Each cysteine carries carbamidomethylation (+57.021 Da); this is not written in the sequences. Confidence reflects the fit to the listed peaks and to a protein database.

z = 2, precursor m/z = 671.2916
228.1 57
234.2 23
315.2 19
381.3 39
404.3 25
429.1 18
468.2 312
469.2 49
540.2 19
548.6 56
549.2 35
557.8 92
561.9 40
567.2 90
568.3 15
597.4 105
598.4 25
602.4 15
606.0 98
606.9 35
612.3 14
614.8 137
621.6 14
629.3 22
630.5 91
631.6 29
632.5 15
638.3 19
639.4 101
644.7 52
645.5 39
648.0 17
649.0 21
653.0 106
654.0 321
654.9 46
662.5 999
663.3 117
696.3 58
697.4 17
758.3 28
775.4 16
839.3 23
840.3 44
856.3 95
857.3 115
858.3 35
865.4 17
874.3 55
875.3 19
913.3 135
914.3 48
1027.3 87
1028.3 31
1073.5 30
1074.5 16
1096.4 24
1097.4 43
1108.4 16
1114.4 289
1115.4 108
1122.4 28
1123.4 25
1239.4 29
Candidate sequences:
1) INSNGCEVSM(ox)SK - 99%
Elemental formula: C51H88N16O22S2
Calculated mass: 1340.5701 Da
Mass error: -1.0 ppm
Intensity explained: 64%
Cleavages seen: 10 of 11
Neutral mass: 1340.569 Da
Ions assigned:
228.1 57 "b2"
234.2 23 "y2"
315.2 19 "unknown"
381.3 39 "y3"
404.3 25 "unknown"
429.1 18 "unknown"
468.2 312 "y4"
469.2 49 "unknown"
540.2 19 "unknown"
548.6 56 "unknown"
549.2 35 "y5-H2O"
557.8 92 "y10^2+"
561.9 40 "unknown"
567.2 90 "y5"
568.3 15 "y5 M+1"
597.4 105 "unknown"
598.4 25 "unknown"
602.4 15 "unknown"
606.0 98 "unknown"
606.9 35 "unknown"
612.3 14 "unknown"
614.8 137 "y11^2+"
621.6 14 "unknown"
629.3 22 "b6-NH3"
630.5 91 "unknown"
631.6 29 "unknown"
632.5 15 "unknown"
638.3 19 "unknown"
639.4 101 "unknown"
644.7 52 "unknown"
645.5 39 "unknown"
648.0 17 "unknown"
649.0 21 "unknown"
653.0 106 "unknown"
654.0 321 "unknown"
654.9 46 "unknown"
662.5 999 "prec-H2O^2+"
663.3 117 "unknown"
696.3 58 "y6"
697.4 17 "y6 M+1"
758.3 28 "b7-NH3"
775.4 16 "unknown"
839.3 23 "y7-NH3"
840.3 44 "unknown"
856.3 95 "y7"
857.3 115 "b8-NH3"
858.3 35 "b8-NH3 M+1"
865.4 17 "unknown"
874.3 55 "b8"
875.3 19 "b8 M+1"
913.3 135 "y8"
914.3 48 "y8 M+1"
1027.3 87 "y9"
1028.3 31 "y9 M+1"
1073.5 30 "unknown"
1074.5 16 "unknown"
1096.4 24 "y10-H2O"
1097.4 43 "y10-NH3"
1108.4 16 "b10"
1114.4 289 "y10"
1115.4 108 "y10 M+1"
1122.4 28 "unknown"
1123.4 25 "unknown"
1239.4 29 "unknown"

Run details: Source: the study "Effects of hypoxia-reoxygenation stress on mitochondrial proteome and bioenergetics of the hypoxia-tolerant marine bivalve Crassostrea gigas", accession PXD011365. In terms of species, the sample is from Magallana gigas. Conditions of this sample: material: gill mitochondria; extract: phosphoprotein-enriched mitochondrial proteins. Digestion of the proteins employed trypsin. Low-resolution MS/MS; allow 0.5 m/z on fragment masses.